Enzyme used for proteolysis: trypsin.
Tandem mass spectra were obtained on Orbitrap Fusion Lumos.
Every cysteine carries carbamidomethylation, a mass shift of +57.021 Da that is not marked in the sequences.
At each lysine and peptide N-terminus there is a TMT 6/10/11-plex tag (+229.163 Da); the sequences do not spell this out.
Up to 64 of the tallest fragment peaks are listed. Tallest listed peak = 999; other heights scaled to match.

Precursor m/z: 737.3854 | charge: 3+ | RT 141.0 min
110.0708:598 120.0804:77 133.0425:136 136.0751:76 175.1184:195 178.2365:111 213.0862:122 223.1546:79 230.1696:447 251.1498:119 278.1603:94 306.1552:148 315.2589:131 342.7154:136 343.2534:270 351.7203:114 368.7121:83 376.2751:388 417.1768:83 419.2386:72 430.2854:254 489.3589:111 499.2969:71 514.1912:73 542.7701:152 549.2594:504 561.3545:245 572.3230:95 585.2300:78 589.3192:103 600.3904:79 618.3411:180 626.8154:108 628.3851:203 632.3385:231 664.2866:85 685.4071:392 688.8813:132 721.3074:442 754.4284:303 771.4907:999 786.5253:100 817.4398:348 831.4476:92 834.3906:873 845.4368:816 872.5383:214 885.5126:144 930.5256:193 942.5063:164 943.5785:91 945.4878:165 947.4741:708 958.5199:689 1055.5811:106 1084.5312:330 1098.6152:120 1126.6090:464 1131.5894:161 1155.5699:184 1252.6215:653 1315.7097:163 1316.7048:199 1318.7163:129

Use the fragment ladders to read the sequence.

Precursor neutral mass is 2209.134 Da (m/z 737.3854, charge state 3+).

y ladder (C-terminus first), start = water + proton (19.018):
y1 175.1184: +156.1006 = R
y ion 549.2594: +374.1410 = residues not identified by this step
y ion 664.2866: +115.0272 = D
y ion 721.3074: +57.0208 = G
y ion 834.3906: +113.0832 = L/I
y ion 947.4741: +113.0835 = L/I
y ion 1084.5312: +137.0571 = H
y ion 1155.5699: +71.0387 = A
y ion 1252.6215: +97.0516 = P
Intact peptide (MH+) less the final y ion: 957.52 = residues not identified by this step

The b-ion series, read from the N-terminus, with a start of 1.007 (one proton):
b1 343.2534: +342.2461 = L/I with the terminal +229.16
b2 430.2854: +87.0320 = S
b4 628.3851: +198.0997 = possibly P + T
b5 685.4071: +57.0220 = G
b6 845.4368: +160.0297 = C(+57.02)
b7 958.5199: +113.0831 = L/I
b8 1055.5811: +97.0612 = P
b9 1126.6090: +71.0279 = A

These singly charged ions give only part of the sequence: LS(198.0997 Da)GCLPAHLLGD(374.1410 Da)R. L stands for leucine or isoleucine, which have the same mass.

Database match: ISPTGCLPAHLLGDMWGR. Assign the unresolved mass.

The gap of 198.0997 is PT, calculated 198.100.
The gap of 374.1410 is MWG, calculated 374.141.
Whole peptide: calculated 2209.134 Da, measured 2209.134.

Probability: 0.99
Fragment assignments:
110.0708: H immonium
133.0425: C(cam) immonium
175.1184: y1
223.1546: int HL-CO
230.1696: tag ion
251.1498: int HL
306.1552: int PAH
315.2589: a1
343.2534: b1
417.1768: int LGDM
419.2386: int LPAH
430.2854: b2
542.7701: y9^2
549.2594: y4
600.3904: a4
626.8154: y11^2
628.3851: b4
632.3385: b10^2
664.2866: y5
685.4071: b5
688.8813: b11^2
721.3074: y6
817.4398: a6
831.4476: b14^2
834.3906: y7
845.4368: b6
930.5256: a7
947.4741: y8
958.5199: b7
1055.5811: b8
1084.5312: y9
1098.6152: a9
1126.6090: b9
1155.5699: y10
1252.6215: y11